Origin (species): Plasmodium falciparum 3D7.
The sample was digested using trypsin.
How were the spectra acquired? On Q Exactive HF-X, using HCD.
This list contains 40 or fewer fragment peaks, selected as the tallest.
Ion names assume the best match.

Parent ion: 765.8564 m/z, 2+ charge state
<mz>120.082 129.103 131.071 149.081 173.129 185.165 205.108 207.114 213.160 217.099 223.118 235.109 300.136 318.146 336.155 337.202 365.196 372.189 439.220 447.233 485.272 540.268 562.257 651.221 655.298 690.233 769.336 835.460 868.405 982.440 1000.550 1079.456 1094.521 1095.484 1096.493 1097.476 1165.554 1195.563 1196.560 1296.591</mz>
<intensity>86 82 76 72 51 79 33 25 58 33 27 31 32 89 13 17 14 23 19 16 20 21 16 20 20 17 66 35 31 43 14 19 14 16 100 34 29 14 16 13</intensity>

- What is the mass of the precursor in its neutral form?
  The m/z less the proton mass (1.00728), all multiplied by 2, is 1529.698 Da.

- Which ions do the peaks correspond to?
  439.220 (y3 +YEK) | 540.268 (y4 +T) | 655.298 (y5 +D) | 769.336 (y6 +N) | 868.405 (y7 +V) | 982.440 (y8 +N) | 1096.493 (y9 +N) | 1195.563 (y10 +V) | 235.109 (b2 +FS) | 336.155 (b3 +T) | 129.103 (y1-H2O) | 1079.456 (y9-NH3) | 217.099 (b2-H2O) | 318.146 (b3-H2O) | 207.114 (a2) | 120.082 (imm. F) | 1196.560 (y10 13C)

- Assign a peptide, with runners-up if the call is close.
  FSTVNNVNDTYEK (99%)

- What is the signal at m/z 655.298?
  The signal at m/z 655.298 is annotated y5: the last 5 residues (DTYEK), charge 1+.

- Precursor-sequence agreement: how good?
  The theoretical m/z is 765.8572, which gives an error of -1.0 ppm.